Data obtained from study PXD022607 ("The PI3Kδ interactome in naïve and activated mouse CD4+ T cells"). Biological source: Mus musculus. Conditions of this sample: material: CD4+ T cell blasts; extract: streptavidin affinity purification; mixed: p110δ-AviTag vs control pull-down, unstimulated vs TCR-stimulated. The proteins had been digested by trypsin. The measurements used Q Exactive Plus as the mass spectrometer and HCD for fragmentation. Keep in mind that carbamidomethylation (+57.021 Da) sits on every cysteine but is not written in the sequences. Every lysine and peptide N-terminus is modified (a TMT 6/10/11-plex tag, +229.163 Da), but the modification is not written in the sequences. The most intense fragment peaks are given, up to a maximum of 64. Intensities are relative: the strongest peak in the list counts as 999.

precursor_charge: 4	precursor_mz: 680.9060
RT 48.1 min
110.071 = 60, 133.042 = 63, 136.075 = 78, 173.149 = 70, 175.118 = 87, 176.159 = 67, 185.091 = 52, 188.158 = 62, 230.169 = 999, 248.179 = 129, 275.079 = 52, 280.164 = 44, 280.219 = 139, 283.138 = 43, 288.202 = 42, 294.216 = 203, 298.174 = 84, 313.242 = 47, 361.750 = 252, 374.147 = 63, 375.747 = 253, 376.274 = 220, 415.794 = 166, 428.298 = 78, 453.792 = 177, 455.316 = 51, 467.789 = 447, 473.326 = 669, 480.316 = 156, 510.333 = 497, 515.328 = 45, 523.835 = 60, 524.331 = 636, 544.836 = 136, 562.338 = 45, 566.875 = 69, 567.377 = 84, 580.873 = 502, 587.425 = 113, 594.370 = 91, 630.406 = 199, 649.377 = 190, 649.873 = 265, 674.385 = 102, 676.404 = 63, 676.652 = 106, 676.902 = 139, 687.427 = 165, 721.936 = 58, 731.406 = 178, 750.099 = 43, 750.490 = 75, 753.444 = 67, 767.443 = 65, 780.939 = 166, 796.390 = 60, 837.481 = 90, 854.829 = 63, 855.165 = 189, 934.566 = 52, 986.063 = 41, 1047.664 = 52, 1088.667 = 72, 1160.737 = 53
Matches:
  KYPSIIVNCVEEKPK | near certain, 99%
Elemental formula: C113[13C]16H214N24[15N]4O32S | Theoretical neutral mass: 2719.6118 Da | Protein: 5'-3' exoribonuclease 2 (Xrn2, Q9DBR1) | Species: Mus musculus | Residues whose order the peaks leave open: P3-S4
Peak annotations: {"376.274": "y1", "473.326": "y2", "415.794": "y3^2", "480.316": "y4^2", "1088.667": "y5", "544.836": "y5^2", "594.370": "y6^2", "674.385": "y7^2", "731.406": "y8^2", "780.939": "y9^2", "837.481": "y10^2", "986.063": "y13^2", "587.425": "b1", "294.216": "b1^2", "750.490": "b2", "375.747": "b2^2", "934.566": "b4", "467.789": "b4^2", "524.331": "b5^2", "1160.737": "b6", "580.873": "b6^2", "630.406": "b7^2", "687.427": "b8^2", "767.443": "b9^2", "750.099": "b13^3", "455.316": "y2-H2O", "515.328": "b5-H2O^2", "676.404": "p-H2O^4", "676.652": "p-NH3^4", "185.091": "internal PS", "275.079": "internal NC", "280.164": "internal PSI-H2O", "298.174": "internal PSI", "374.147": "internal VNC", "133.042": "imm C(cam)", "136.075": "imm Y", "230.169": "whole tag", "676.902": "p-NH3^4 isotope"}